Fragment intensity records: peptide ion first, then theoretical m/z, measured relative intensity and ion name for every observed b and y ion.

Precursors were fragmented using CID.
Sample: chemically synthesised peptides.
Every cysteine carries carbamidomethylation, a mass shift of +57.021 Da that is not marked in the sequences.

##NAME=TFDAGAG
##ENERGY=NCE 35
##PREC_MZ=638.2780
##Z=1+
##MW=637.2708
│ m/z │ relative abundance │ Ion │
│ 249.123 │ 10 │ b2 │
│ 275.135 │ 30 │ y4 │
│ 364.150 │ 140 │ b3 │
│ 390.162 │ 120 │ y5 │
│ 435.187 │ 310 │ b4 │
│ 492.209 │ 190 │ b5 │
│ 537.230 │ 10 │ y6 │
│ 563.246 │ 999 │ b6 │
//

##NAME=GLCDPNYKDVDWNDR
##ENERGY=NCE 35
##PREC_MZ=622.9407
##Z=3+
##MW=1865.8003
│ m/z │ relative abundance │ Ion │
│ 331.143 │ 50 │ b3 │
│ 353.151 │ 20 │ y5²⁺ │
│ 404.189 │ 40 │ y3 │
│ 446.170 │ 50 │ b4 │
│ 524.246 │ 30 │ y8²⁺ │
│ 532.229 │ 50 │ b9²⁺ │
│ 581.763 │ 90 │ b10²⁺ │
│ 590.268 │ 100 │ y4 │
│ 605.778 │ 20 │ y9²⁺ │
│ 639.277 │ 80 │ b11²⁺ │
│ 705.295 │ 220 │ y5 │
│ 711.326 │ 390 │ y11²⁺ │
│ 732.317 │ 30 │ b12²⁺ │
│ 768.839 │ 410 │ y12²⁺ │
│ 789.338 │ 10 │ b13²⁺ │
│ 804.363 │ 20 │ y6 │
│ 820.329 │ 20 │ b7 │
│ 848.855 │ 999 │ y13²⁺ │
│ 919.390 │ 10 │ y7 │
│ 1063.451 │ 20 │ b9 │
│ 1162.520 │ 10 │ b10 │
//

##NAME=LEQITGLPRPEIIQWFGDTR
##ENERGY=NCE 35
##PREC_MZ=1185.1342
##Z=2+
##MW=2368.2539
│ m/z │ relative abundance │ Ion │
│ 371.193 │ 20 │ b3 │
│ 391.194 │ 10 │ y3 │
│ 448.215 │ 30 │ y4 │
│ 484.277 │ 20 │ b4 │
│ 585.324 │ 20 │ b5 │
│ 595.283 │ 40 │ y5 │
│ 642.346 │ 30 │ b6 │
│ 674.385 │ 20 │ b12²⁺ │
│ 681.346 │ 20 │ y11²⁺ │
│ 730.927 │ 20 │ b13²⁺ │
│ 755.430 │ 50 │ b7 │
│ 759.397 │ 10 │ y12²⁺ │
│ 781.363 │ 110 │ y6 │
│ 807.923 │ 180 │ y13²⁺ │
│ 852.483 │ 20 │ b8 │
│ 864.465 │ 70 │ y14²⁺ │
│ 887.996 │ 10 │ b15²⁺ │
│ 892.976 │ 130 │ y15²⁺ │
│ 909.421 │ 60 │ y7 │
│ 943.500 │ 50 │ y16²⁺ │
│ 961.530 │ 30 │ b16²⁺ │
│ 990.041 │ 20 │ b17²⁺ │
│ 1000.042 │ 50 │ y17²⁺ │
│ 1008.584 │ 190 │ b9 │
│ 1022.505 │ 100 │ y8 │
│ 1047.555 │ 60 │ b18²⁺ │
│ 1064.071 │ 999 │ y18²⁺ │
│ 1098.078 │ 30 │ b19²⁺ │
│ 1105.636 │ 50 │ b10 │
│ 1128.592 │ 60 │ y19²⁺ │
│ 1135.589 │ 260 │ y9 │
│ 1234.679 │ 270 │ b11 │
│ 1264.632 │ 20 │ y10 │
│ 1347.763 │ 90 │ b12 │
│ 1361.685 │ 330 │ y11 │
│ 1460.847 │ 120 │ b13 │
│ 1517.786 │ 20 │ y12 │
│ 1588.906 │ 140 │ b14 │
│ 1614.839 │ 40 │ y13 │
│ 1774.985 │ 90 │ b15 │
│ 1922.053 │ 40 │ b16 │
│ 1979.075 │ 20 │ b17 │
│ 1999.076 │ 30 │ y17 │
//

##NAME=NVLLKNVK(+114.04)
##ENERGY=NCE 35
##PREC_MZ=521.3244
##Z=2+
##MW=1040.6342
│ m/z │ relative abundance │ Ion │
│ 214.119 │ 280 │ b2 │
│ 261.156 │ 260 │ y1 │
│ 327.203 │ 400 │ b3 │
│ 358.227 │ 10 │ y5²⁺ │
│ 360.224 │ 30 │ y2 │
│ 414.769 │ 150 │ y6²⁺ │
│ 440.287 │ 180 │ b4 │
│ 464.303 │ 290 │ y7²⁺ │
│ 474.267 │ 70 │ y3 │
│ 568.382 │ 20 │ b5 │
│ 602.362 │ 350 │ y4 │
│ 682.425 │ 40 │ b6 │
│ 715.446 │ 709 │ y5 │
│ 781.493 │ 280 │ b7 │
│ 828.530 │ 999 │ y6 │
//

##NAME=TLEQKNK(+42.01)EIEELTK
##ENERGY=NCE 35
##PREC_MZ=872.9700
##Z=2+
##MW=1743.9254
│ m/z │ relative abundance │ Ion │
│ 248.160 │ 20 │ y2 │
│ 344.182 │ 70 │ b3 │
│ 361.245 │ 120 │ y3 │
│ 431.232 │ 20 │ y7²⁺ │
│ 442.745 │ 50 │ b7²⁺ │
│ 472.240 │ 140 │ b4 │
│ 490.287 │ 240 │ y4 │
│ 507.267 │ 30 │ b8²⁺ │
│ 516.285 │ 40 │ y8²⁺ │
│ 563.809 │ 20 │ b9²⁺ │
│ 573.306 │ 30 │ y9²⁺ │
│ 600.335 │ 80 │ b5 │
│ 619.330 │ 320 │ y5 │
│ 628.330 │ 60 │ b10²⁺ │
│ 637.354 │ 110 │ y10²⁺ │
│ 692.851 │ 739 │ b11²⁺ │
│ 701.383 │ 360 │ y11²⁺ │
│ 714.378 │ 100 │ b6 │
│ 732.414 │ 200 │ y6 │
│ 749.393 │ 50 │ b12²⁺ │
│ 765.904 │ 310 │ y12²⁺ │
│ 799.917 │ 230 │ b13²⁺ │
│ 822.446 │ 60 │ y13²⁺ │
│ 861.456 │ 290 │ y7 │
│ 884.484 │ 100 │ b7 │
│ 1013.526 │ 220 │ b8 │
│ 1031.562 │ 290 │ y8 │
│ 1126.610 │ 270 │ b9 │
│ 1145.605 │ 999 │ y9 │
│ 1255.653 │ 220 │ b10 │
│ 1273.700 │ 330 │ y10 │
│ 1384.695 │ 190 │ b11 │
│ 1401.758 │ 70 │ y11 │
│ 1497.780 │ 240 │ b12 │
│ 1530.801 │ 70 │ y12 │
│ 1598.827 │ 70 │ b13 │
//

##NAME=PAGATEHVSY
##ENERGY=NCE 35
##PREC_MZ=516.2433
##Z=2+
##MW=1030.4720
│ m/z │ relative abundance │ Ion │
│ 169.097 │ 110 │ b2 │
│ 182.081 │ 120 │ y1 │
│ 226.119 │ 70 │ b3 │
│ 269.113 │ 420 │ y2 │
│ 297.156 │ 90 │ b4 │
│ 332.656 │ 500 │ b7²⁺ │
│ 368.182 │ 130 │ y3 │
│ 382.190 │ 529 │ b8²⁺ │
│ 398.203 │ 30 │ b5 │
│ 425.706 │ 999 │ b9²⁺ │
│ 467.717 │ 20 │ y9²⁺ │
│ 505.241 │ 100 │ y4 │
│ 527.246 │ 60 │ b6 │
│ 634.283 │ 40 │ y5 │
│ 664.305 │ 370 │ b7 │
│ 735.331 │ 150 │ y6 │
│ 763.373 │ 539 │ b8 │
│ 806.368 │ 30 │ y7 │
│ 850.405 │ 90 │ b9 │
│ 863.389 │ 470 │ y8 │
│ 934.427 │ 130 │ y9 │
//

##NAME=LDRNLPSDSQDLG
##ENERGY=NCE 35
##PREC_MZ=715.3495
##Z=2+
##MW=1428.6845
│ m/z │ relative abundance │ Ion │
│ 229.118 │ 10 │ b2 │
│ 304.150 │ 10 │ y3 │
│ 355.203 │ 10 │ b6²⁺ │
│ 385.219 │ 20 │ b3 │
│ 398.719 │ 10 │ b7²⁺ │
│ 432.209 │ 20 │ y4 │
│ 456.233 │ 20 │ b8²⁺ │
│ 499.262 │ 40 │ b4 │
│ 519.241 │ 50 │ y5 │
│ 563.778 │ 30 │ b10²⁺ │
│ 601.294 │ 10 │ y11²⁺ │
│ 612.346 │ 909 │ b5 │
│ 621.291 │ 629 │ b11²⁺ │
│ 634.268 │ 30 │ y6 │
│ 658.807 │ 20 │ y12²⁺ │
│ 677.833 │ 999 │ b12²⁺ │
│ 709.399 │ 10 │ b6 │
│ 796.431 │ 50 │ b7 │
│ 818.353 │ 619 │ y8 │
│ 911.458 │ 150 │ b8 │
│ 931.437 │ 20 │ y9 │
│ 998.490 │ 40 │ b9 │
│ 1045.480 │ 10 │ y10 │
│ 1126.549 │ 90 │ b10 │
│ 1241.576 │ 50 │ b11 │
//

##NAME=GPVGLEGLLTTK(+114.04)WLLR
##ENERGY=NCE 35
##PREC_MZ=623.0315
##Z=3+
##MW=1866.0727
│ m/z │ relative abundance │ Ion │
│ 175.119 │ 10 │ y1 │
│ 254.150 │ 120 │ b3 │
│ 288.203 │ 240 │ y2 │
│ 294.187 │ 10 │ y4²⁺ │
│ 311.171 │ 40 │ b4 │
│ 401.287 │ 160 │ y3 │
│ 415.256 │ 100 │ y5²⁺ │
│ 424.255 │ 140 │ b5 │
│ 465.780 │ 130 │ y6²⁺ │
│ 516.303 │ 230 │ y7²⁺ │
│ 553.298 │ 120 │ b6 │
│ 572.846 │ 130 │ y8²⁺ │
│ 587.366 │ 450 │ y4 │
│ 610.320 │ 30 │ b7 │
│ 629.388 │ 10 │ y9²⁺ │
│ 640.864 │ 20 │ b12²⁺ │
│ 657.898 │ 170 │ y10²⁺ │
│ 722.420 │ 549 │ y11²⁺ │
│ 723.404 │ 160 │ b8 │
│ 733.904 │ 30 │ b13²⁺ │
│ 778.962 │ 200 │ y12²⁺ │
│ 790.446 │ 70 │ b14²⁺ │
│ 807.472 │ 999 │ y13²⁺ │
│ 829.504 │ 130 │ y5 │
│ 836.488 │ 140 │ b9 │
│ 846.988 │ 80 │ b15²⁺ │
│ 857.007 │ 310 │ y14²⁺ │
│ 930.552 │ 80 │ y6 │
│ 937.535 │ 60 │ b10 │
│ 1031.600 │ 100 │ y7 │
│ 1038.583 │ 20 │ b11 │
│ 1144.684 │ 40 │ y8 │
//

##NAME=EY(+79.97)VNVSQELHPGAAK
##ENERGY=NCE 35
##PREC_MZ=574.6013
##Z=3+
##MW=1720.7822
│ m/z │ relative abundance │ Ion │
│ 290.664 │ 10 │ y6²⁺ │
│ 347.206 │ 20 │ y7²⁺ │
│ 411.727 │ 20 │ y8²⁺ │
│ 443.261 │ 80 │ y5 │
│ 475.756 │ 30 │ y9²⁺ │
│ 519.272 │ 999 │ y10²⁺ │
│ 580.320 │ 30 │ y6 │
│ 586.191 │ 10 │ b4 │
│ 625.828 │ 140 │ y12²⁺ │
│ 640.271 │ 20 │ b10²⁺ │
│ 675.362 │ 100 │ y13²⁺ │
│ 685.259 │ 10 │ b5 │
│ 693.404 │ 30 │ y7 │
│ 822.447 │ 30 │ y8 │
//

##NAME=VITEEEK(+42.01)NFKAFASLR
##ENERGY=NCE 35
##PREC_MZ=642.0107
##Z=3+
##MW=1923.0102
│ m/z │ relative abundance │ Ion │
│ 213.160 │ 30 │ b2 │
│ 446.272 │ 20 │ y4 │
│ 527.296 │ 10 │ y9²⁺ │
│ 593.341 │ 20 │ y5 │
│ 612.348 │ 10 │ y10²⁺ │
│ 630.827 │ 30 │ b10²⁺ │
│ 664.378 │ 40 │ y6 │
│ 666.346 │ 10 │ b11²⁺ │
│ 676.870 │ 20 │ y11²⁺ │
│ 741.391 │ 40 │ y12²⁺ │
│ 805.912 │ 40 │ y13²⁺ │
│ 856.436 │ 999 │ y14²⁺ │
│ 912.978 │ 20 │ y15²⁺ │
│ 1132.552 │ 10 │ b9 │
//

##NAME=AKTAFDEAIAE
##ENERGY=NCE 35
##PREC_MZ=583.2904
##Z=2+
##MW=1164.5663
│ m/z │ relative abundance │ Ion │
│ 200.139 │ 20 │ b2 │
│ 219.098 │ 320 │ y2 │
│ 301.187 │ 10 │ b3 │
│ 332.182 │ 40 │ y3 │
│ 372.224 │ 40 │ b4 │
│ 403.219 │ 40 │ y4 │
│ 474.245 │ 70 │ b9²⁺ │
│ 509.764 │ 170 │ b10²⁺ │
│ 519.293 │ 150 │ b5 │
│ 532.261 │ 50 │ y5 │
│ 547.772 │ 10 │ y10²⁺ │
│ 634.320 │ 90 │ b6 │
│ 647.288 │ 110 │ y6 │
│ 763.362 │ 80 │ b7 │
│ 794.357 │ 50 │ y7 │
│ 834.399 │ 140 │ b8 │
│ 865.394 │ 10 │ y8 │
│ 947.483 │ 999 │ b9 │
│ 966.441 │ 50 │ y9 │
│ 1018.520 │ 480 │ b10 │
//